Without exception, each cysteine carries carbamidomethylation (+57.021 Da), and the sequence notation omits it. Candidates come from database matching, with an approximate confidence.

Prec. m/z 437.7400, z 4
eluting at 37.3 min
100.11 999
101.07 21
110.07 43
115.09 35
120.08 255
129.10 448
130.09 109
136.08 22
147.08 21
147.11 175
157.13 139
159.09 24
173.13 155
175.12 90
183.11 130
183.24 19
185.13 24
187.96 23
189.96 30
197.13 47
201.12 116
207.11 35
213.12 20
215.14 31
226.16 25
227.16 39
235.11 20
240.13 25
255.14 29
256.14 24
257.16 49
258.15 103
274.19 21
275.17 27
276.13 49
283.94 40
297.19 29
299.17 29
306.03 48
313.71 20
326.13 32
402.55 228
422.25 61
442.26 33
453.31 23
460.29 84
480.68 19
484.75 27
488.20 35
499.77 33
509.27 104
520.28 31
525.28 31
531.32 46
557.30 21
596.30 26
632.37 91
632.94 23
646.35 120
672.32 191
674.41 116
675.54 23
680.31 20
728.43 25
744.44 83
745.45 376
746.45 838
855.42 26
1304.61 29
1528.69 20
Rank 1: ALKEDDPKAALSSFQK 90%
Modified residues: none
Theoretical neutral mass: 1746.9152 Da
Intensity explained: 30%
Bonds covered: 11 of 15
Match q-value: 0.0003
From protein: COP9 signalosome complex subunit 2 (COPS2, P61201)
Species: Homo sapiens
Measured neutral mass: 1746.931 Da
What each peak is: 147.11 = y1; 275.17 = y2; 422.25 = y3; 509.27 = y4; 596.30 = y5; 185.13 = b2; 442.26 = b4; 557.30 = b5; 672.32 = b6; 484.75 = b9²⁺; 520.28 = b10²⁺; 129.10 = y1-H2O; 130.09 = y1-NH3; 257.16 = y2-H2O; 258.15 = y2-NH3; 213.12 = b4-NH3²⁺; 157.13 = a2; 297.19 = internal PKA; 488.20 = internal KEDD; 101.07 = imm. Q; 120.08 = imm. F

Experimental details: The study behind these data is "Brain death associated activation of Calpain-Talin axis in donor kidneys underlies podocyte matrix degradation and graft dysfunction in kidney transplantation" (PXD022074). The sample was obtained from Homo sapiens. Sample details: run type: fraction series; material: kidney cortex biopsy, pooled; fraction: gel slice 14. Protein cleavage by trypsin. Instrument = Q Exactive HF.